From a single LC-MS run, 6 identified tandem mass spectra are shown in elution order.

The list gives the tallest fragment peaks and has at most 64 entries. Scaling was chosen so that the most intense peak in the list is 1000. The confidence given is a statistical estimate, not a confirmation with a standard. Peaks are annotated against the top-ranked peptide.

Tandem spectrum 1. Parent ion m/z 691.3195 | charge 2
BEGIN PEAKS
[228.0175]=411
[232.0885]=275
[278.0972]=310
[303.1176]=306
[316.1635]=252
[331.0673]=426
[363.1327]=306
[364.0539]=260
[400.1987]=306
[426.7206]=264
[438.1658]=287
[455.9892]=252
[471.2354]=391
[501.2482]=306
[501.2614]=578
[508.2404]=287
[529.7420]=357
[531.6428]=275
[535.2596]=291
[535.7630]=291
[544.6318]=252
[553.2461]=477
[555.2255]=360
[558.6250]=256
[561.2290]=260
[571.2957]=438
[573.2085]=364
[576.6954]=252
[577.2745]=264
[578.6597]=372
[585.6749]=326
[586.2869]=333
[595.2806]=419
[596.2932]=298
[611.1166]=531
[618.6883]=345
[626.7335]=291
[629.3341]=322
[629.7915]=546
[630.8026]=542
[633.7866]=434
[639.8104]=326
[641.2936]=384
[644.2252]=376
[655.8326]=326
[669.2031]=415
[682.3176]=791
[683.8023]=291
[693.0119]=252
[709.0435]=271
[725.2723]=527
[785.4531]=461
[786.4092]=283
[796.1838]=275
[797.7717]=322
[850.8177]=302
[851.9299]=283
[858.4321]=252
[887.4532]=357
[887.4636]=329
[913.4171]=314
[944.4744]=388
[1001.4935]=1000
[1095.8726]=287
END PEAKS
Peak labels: 438.1658 [y5]; 725.2723 [y8 +ETG]; 786.4092 [b7]; 887.4532 [b8 +T]; 944.4744 [b9 +G]; 1001.4935 [b10 +G]; 501.2482 [b10^2+]; 595.2806 [b12^2+ +MG]; 232.0885 [y3-H2O]; 363.1327 [y4-H2O]; 629.7915 [b13-H2O^2+]; 682.3176 [parent-H2O^2+]
Assignment: NVRLSSETGGMGSS 90%
Monoisotopic mass: 1380.6303 Da; Source protein: Poly(rC)-binding protein 2 (Pcbp2, Q61990)

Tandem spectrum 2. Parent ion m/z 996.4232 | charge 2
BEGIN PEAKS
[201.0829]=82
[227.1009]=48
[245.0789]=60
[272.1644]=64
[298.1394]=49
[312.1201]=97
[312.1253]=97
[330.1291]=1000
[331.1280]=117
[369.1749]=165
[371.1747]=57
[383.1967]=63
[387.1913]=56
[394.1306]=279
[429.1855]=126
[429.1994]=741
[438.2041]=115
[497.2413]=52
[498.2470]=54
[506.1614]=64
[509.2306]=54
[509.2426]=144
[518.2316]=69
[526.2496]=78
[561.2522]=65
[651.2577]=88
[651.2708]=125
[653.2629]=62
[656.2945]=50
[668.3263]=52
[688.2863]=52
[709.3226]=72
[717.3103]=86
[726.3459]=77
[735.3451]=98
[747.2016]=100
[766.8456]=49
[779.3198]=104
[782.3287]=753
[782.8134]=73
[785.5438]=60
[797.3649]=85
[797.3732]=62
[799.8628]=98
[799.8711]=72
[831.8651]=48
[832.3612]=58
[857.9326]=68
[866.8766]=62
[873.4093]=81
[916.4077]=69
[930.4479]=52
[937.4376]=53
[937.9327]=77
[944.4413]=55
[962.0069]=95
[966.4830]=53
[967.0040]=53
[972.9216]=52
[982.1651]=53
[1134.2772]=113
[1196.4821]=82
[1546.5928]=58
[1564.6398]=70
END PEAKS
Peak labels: 394.1306 [y3 +MED]; 651.2708 [y5 +KE]; 779.3198 [y6 +Q]; 782.3287 [y14^2+]; 831.8651 [y15^2+ +V]; 330.1291 [b3 +(+42.01)-SAE]; 429.1994 [b4 +V]; 526.2496 [b5 +P]; 797.3649 [b8 +EAA]; 735.3451 [b14^2+]; 799.8628 [b15^2+ +E]; 245.0789 [y2-H2O]; 1546.5928 [y14-NH3]; 312.1201 [b3-H2O]; 937.4376 [b10-H2O]; 726.3459 [b14-H2O^2+]; 227.1009 [int PE]; 298.1394 [int PEA]; 369.1749 [int PEAA]; 518.2316 [int KEME]; 832.3612 [y15^2+ isotope]
Assignment: (+42.01)-SAEVPEAASAEEQKEMED 90%
Monoisotopic mass: 1990.8313 Da; Source protein: cAMP-regulated phosphoprotein 19 (Arpp19, P56212)

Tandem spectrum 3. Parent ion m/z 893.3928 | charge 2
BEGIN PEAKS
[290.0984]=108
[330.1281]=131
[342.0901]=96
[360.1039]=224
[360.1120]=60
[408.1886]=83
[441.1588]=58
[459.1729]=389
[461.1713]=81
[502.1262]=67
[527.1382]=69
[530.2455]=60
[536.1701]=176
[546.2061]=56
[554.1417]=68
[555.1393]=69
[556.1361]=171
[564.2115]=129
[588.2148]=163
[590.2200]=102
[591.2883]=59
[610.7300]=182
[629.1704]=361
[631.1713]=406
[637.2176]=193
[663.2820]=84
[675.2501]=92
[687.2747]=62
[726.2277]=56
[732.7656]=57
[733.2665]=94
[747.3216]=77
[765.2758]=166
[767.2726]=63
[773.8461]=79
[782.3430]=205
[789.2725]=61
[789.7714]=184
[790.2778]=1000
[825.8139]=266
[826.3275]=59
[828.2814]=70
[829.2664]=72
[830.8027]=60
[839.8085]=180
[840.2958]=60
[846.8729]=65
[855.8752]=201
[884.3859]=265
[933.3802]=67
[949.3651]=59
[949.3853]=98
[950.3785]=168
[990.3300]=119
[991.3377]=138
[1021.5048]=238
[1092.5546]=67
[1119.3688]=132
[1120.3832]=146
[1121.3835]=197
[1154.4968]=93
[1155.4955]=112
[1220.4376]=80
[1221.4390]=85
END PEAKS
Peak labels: 408.1886 [y5]; 1021.5048 [y11]; 1092.5546 [y12 +A]; 290.0984 [b3 +SDS]; 536.1701 [b5 +MD]; 637.2176 [b6 +T]; 765.2758 [b8 +GA]; 782.3430 [b17^2+]; 855.8752 [b18^2+ +F]; 846.8729 [b18-H2O^2+]; 884.3859 [parent-H2O^2+]
Assignment: SDSMDTGAGSIREAGGAFG 90%
Monoisotopic mass: 1784.7635 Da; Source protein: ATPase inhibitor, mitochondrial (Atp5if1, O35143)

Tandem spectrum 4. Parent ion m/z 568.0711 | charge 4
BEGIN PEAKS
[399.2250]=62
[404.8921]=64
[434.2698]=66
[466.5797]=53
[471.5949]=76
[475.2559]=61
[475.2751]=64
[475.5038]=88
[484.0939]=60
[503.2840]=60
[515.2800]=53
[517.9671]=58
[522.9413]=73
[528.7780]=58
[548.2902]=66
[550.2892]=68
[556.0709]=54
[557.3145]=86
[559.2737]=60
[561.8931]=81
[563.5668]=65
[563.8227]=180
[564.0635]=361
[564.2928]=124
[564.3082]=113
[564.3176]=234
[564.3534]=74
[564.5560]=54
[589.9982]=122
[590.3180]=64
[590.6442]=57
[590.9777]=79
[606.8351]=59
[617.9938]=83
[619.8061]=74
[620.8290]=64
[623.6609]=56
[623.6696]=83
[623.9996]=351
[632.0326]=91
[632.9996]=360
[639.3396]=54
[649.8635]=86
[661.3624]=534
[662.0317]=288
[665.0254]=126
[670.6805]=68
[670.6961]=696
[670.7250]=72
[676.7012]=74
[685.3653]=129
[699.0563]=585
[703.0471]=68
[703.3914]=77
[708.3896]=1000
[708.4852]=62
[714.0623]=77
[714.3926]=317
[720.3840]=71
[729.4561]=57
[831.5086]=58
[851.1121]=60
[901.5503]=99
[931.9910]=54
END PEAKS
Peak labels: 729.4561 [y6]; 901.5503 [y8 +AT]; 528.7780 [b9^2+]; 564.2928 [b10^2+ +A]; 620.8290 [b11^2+ +I]; 720.3840 [b13^2+ +QA]; 632.9996 [b17^3+]; 670.6961 [b18^3+ +L]; 708.3896 [b19^3+ +L]; 563.5668 [parent-H2O^4+]; 563.8227 [parent-NH3^4+]
Assignment: (+42.01)-AMNGRARKEAIQATARELLK 90%
Monoisotopic mass: 2268.2485 Da

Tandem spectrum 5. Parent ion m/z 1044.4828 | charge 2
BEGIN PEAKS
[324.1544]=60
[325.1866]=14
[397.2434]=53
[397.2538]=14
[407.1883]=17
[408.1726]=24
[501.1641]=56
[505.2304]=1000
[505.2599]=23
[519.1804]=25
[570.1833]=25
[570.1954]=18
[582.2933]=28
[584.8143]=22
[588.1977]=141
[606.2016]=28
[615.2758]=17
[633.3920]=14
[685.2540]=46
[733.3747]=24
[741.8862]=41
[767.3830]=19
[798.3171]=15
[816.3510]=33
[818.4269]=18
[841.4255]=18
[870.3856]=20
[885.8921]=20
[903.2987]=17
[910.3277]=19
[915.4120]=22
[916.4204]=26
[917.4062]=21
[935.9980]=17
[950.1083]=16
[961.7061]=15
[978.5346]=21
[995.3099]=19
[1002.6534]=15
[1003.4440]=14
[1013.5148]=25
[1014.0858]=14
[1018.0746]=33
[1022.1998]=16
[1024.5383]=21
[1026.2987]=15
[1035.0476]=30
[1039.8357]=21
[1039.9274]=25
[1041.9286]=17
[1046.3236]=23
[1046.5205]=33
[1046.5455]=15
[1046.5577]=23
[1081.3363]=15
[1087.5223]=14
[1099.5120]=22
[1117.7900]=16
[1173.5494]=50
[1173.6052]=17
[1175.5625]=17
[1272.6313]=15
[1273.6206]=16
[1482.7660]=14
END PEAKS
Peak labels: 408.1726 [y3 +PEY]; 505.2304 [y4 +P]; 1173.5494 [y10]; 1272.6313 [y11 +V]; 1482.7660 [y13 +PL]; 741.8862 [y13^2+]; 519.1804 [b4]; 606.2016 [b5 +S]; 816.3510 [b7 +PL]; 915.4120 [b8 +V]; 1099.5120 [b10 +SP]; 615.2758 [y5-H2O]; 733.3747 [y13-NH3^2+]; 501.1641 [b4-H2O]; 588.1977 [b5-H2O]; 685.2540 [b6-H2O]; 324.1544 [int PPE]; 397.2434 [int SPLV]
Assignment: (+42.01)-MDETSPLVSPERAQPPEY 90%
Monoisotopic mass: 2086.9517 Da; Source protein: Phosphatidylinositol 4-kinase type 2-alpha (Pi4k2a, Q2TBE6)

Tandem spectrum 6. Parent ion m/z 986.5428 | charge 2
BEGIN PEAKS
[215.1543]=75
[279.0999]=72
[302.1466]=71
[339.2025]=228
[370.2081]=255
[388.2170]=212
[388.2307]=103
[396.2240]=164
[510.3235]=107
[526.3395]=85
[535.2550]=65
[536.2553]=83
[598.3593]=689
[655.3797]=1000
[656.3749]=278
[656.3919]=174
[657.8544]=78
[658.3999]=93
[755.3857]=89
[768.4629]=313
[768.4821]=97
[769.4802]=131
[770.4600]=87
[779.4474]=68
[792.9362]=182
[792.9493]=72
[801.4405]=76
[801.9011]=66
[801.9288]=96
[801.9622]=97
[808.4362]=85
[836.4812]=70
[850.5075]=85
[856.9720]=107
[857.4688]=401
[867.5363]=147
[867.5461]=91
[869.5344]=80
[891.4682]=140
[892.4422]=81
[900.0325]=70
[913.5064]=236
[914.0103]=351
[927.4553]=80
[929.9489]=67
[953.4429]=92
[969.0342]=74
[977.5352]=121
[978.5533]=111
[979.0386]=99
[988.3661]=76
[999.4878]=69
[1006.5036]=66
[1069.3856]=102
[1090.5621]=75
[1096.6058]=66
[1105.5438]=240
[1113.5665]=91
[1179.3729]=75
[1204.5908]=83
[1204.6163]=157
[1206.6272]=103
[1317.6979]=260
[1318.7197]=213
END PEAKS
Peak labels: 388.2170 [y3 +QLQ]; 598.3593 [y5 +PI]; 655.3797 [y6 +G]; 768.4629 [y7 +L]; 867.5363 [y8 +V]; 535.2550 [b5]; 891.4682 [b8 +EKV]; 1006.5036 [b9 +D]; 1105.5438 [b10 +V]; 1204.6163 [b11 +V]; 1317.6979 [b12 +L]; 792.9362 [b15^2+ +GPI]; 856.9720 [b16^2+ +Q]; 913.5064 [b17^2+ +L]; 370.2081 [y3-H2O]; 850.5075 [y8-NH3]; 977.5352 [parent-H2O^2+]; 339.2025 [int PIQ]; 396.2240 [int GPIQ]; 914.0103 [b17^2+ isotope]
Assignment: VGSYQEKVDVVLGPIQLQ 99%
Monoisotopic mass: 1971.0677 Da; Source protein: Scavenger receptor cysteine-rich domain-containing protein DMBT1 (Dmbt1, Q60997)

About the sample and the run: The specimen is from Mus musculus. Experimental condition: material: pancreas; extract: endogenous peptide extract. Peptides analyzed as is, no protease digest. Measurements were performed with timsTOF HT as the instrument.